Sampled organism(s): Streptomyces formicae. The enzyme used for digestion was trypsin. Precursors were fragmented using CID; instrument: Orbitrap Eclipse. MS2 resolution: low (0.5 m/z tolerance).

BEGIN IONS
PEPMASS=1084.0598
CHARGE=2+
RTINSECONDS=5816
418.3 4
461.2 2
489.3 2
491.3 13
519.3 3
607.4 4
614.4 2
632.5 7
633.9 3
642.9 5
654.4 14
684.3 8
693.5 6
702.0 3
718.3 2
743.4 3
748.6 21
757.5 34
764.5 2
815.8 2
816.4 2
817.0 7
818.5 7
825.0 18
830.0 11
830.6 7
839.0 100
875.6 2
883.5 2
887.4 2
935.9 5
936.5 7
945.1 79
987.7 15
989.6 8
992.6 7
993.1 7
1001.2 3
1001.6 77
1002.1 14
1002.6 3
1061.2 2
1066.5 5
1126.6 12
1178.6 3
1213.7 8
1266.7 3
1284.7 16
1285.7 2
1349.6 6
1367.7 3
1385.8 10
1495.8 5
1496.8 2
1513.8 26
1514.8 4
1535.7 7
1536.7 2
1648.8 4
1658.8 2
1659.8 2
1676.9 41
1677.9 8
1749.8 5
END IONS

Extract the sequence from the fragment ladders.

Precursor record: m/z 1084.0598 | charge 2+ | neutral mass 2166.105 Da.

The y-ion series, read from the C-terminus, with a start of 19.018 (water plus a proton):
y(n) 491.3: +472.3 = a gap, left open
y(n) 654.4: +163.1 = Y
y(n) 883.5: +229.1 = tentatively D + N, or Q + T, order unknown
y(n) 1178.6: +295.1 = a gap, left open
y(n) 1349.6: +171.0 = tentatively G + N, order unknown
y(n) 1535.7: +186.1 = W
y(n) 1648.8: +113.1 = L/I
y(n) 1749.8: +101.0 = T
Difference between MH+ and the last y ion: 417.3 = L/I with the terminal +304.21

In the b series, reading runs from the N-terminus and begins at a proton (1.007):
b1 418.3: +417.3 = L/I with the terminal +304.21
b2 519.3: +101.0 = T
b3 632.5: +113.2 = L/I
b4 818.5: +186.0 = W
b5 875.6: +57.1 = G
b6 989.6: +114.0 = N
b7 1126.6: +137.0 = H
b8 1213.7: +87.1 = S
b9 1284.7: +71.0 = A
b10 1385.8: +101.1 = T
b11 1513.8: +128.0 = Q
b12 1676.9: +163.1 = Y
The last b ion falls 472.2 short of MH+ minus water, which corresponds to a gap, left open

Combined: [TMTpro]-LTLWGNHSATQY(472.3 Da). These steps give only the mass of each gap. Any L could be I.

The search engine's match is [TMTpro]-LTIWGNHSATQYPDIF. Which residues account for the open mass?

472.3 = PDIF (calculated 472.232)
The whole peptide comes to 2166.107 Da, against 2166.105 measured.

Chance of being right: 0.99
Peaks accounted for: b12^2+ at 839.0; b14^2+ at 945.1; b15^2+ at 1001.6; b12 at 1676.9; b11^2+ at 757.5; b11 at 1513.8; b11-18^2+ at 748.6; y14^2+ at 825.0; b9 at 1284.7; y5 at 654.4; y4 at 491.3; b7 at 1126.6; b12-18^2+ at 830.0; b10 at 1385.8; b6 at 989.6; b8 at 1213.7; b12 M+1 at 1677.9; y8-18 at 936.5; b4 at 818.5; y13 at 1535.7; b3 at 632.5; y12 at 1349.6; y15 at 1749.8; b11-18 at 1495.8; b9^2+ at 642.9; b11 M+1 at 1514.8; b8^2+ at 607.4; y14 at 1648.8; b1 at 418.3; b10-18 at 1367.7; y10 at 1178.6; b9-18 at 1266.7; b2 at 519.3; y7 at 883.5; b12-17 at 1659.8; b3-18 at 614.4; b9 M+1 at 1285.7; b5 at 875.6; y13 M+1 at 1536.7; b12-18 at 1658.8